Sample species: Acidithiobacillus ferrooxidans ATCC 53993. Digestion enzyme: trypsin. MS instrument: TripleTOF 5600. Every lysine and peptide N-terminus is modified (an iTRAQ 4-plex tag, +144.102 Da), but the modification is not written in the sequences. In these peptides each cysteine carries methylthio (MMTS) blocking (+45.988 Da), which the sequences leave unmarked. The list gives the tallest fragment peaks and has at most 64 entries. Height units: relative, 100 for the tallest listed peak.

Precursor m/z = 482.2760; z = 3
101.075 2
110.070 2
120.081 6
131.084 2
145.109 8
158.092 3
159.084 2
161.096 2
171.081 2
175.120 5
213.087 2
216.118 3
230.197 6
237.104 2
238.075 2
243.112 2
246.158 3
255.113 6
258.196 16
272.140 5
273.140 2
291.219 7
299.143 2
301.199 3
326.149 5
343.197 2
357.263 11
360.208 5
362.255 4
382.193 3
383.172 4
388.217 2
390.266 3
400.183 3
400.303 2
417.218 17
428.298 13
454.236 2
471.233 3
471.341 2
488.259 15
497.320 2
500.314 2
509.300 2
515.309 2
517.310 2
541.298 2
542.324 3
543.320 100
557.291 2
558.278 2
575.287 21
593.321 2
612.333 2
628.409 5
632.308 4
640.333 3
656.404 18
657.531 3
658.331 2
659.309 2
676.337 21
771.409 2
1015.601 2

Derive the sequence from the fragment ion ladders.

Given a precursor m/z of 482.2760 and a charge of 3+, the neutral mass equals 1443.806 Da.

y ladder as read from the C-terminus, with water plus a proton (19.018) as the base:
y1 175.120: +156.102 = R
y(n) 417.218: +242.098 = a gap (could be N + Q, in either order)
y(n) 488.259: +71.041 = A
y(n) 575.287: +87.028 = S
y(n) 676.337: +101.050 = T
Mass difference, last y ion to MH+: 768.48 = residues not identified by this step

b series | from N-terminus | start H+ (1.007):
b1 258.196: +257.189 = L/I with the terminal +144.10
b2 357.263: +99.067 = V
b3 428.298: +71.035 = A
b4 543.320: +115.022 = D
b5 656.404: +113.084 = L/I

Joining the ladders at b 656.404 and y 676.337: 113.08 = L/I

What the steps support is LVADLLTSA<gap 242.098>R; they leave the rest open. Each L may be isoleucine.

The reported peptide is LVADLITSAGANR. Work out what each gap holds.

Gap 242.098 -> GAN (242.102)
Peptide mass: 1443.817 Da (calculated).

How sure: near certain
Explained peaks: 145.11 (whole tag), 158.09 (y1-NH3), 175.12 (y1), 230.20 (a1), 258.20 (b1), 272.14 (y2-NH3), 357.26 (b2), 400.30 (a3), 417.22 (y4), 428.30 (b3), 471.23 (y5-NH3), 488.26 (y5), 543.32 (b4), 575.29 (y6), 628.41 (a5), 656.40 (b5), 658.33 (y7-H2O), 659.31 (y7-NH3), 676.34 (y7), 771.41 (y8-H2O)